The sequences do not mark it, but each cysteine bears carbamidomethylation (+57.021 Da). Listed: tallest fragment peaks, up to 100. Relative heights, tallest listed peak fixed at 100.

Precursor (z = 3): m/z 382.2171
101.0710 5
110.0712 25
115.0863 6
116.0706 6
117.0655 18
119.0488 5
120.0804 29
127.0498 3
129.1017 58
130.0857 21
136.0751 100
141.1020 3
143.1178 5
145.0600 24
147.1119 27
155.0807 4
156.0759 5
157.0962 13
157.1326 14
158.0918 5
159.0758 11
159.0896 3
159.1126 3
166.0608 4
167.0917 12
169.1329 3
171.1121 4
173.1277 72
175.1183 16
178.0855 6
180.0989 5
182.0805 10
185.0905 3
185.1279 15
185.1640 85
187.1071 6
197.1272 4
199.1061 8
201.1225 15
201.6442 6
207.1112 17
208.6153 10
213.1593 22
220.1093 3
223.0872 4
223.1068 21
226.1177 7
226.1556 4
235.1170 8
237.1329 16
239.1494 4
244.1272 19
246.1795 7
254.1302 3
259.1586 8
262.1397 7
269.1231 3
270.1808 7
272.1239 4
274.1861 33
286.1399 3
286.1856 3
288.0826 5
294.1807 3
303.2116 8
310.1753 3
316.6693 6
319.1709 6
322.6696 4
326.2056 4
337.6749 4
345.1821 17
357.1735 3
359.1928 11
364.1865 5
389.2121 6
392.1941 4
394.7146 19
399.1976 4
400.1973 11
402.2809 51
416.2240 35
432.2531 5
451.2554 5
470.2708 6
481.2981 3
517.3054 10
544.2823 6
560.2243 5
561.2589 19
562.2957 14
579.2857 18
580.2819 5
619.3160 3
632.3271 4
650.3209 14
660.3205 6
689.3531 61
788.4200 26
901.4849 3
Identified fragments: [(147.1119, "y1"), (303.2116, "y2"), (402.2809, "y3"), (201.6442, "y3^2"), (517.3054, "y4"), (259.1586, "y4^2"), (632.3271, "y5"), (316.6693, "y5^2"), (689.3531, "y6"), (345.1821, "y6^2"), (788.4200, "y7"), (394.7146, "y7^2"), (451.2554, "y8^2"), (145.0600, "b2"), (244.1272, "b3"), (129.1017, "y1-H2O"), (130.0857, "y1-NH3"), (286.1856, "y2-NH3"), (127.0498, "b2-H2O"), (226.1177, "b3-H2O"), (117.0655, "a2"), (270.1808, "int. GVI"), (272.1239, "int. VGD"), (288.0826, "int. GDD")]
Best match: SGVIVGDDVRK 0.99
Modified residues: none
Molecular formula: C48H85N15O17
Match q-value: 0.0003
Precursor neutral mass: 1143.629 Da
Residues the ladder does not order: S1-G2

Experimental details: The specimen is from Saccharomycopsis capsularis. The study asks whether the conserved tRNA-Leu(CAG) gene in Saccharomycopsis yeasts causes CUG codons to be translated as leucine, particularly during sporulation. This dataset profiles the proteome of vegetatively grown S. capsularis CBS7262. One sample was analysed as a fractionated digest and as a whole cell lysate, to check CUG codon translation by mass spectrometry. The sample: strain: CBS7262; material: cells; time: vegetative growth, 3 days; medium: YPD agar. The digestion used trypsin. Spectra were recorded on Q Exactive using HCD fragmentation.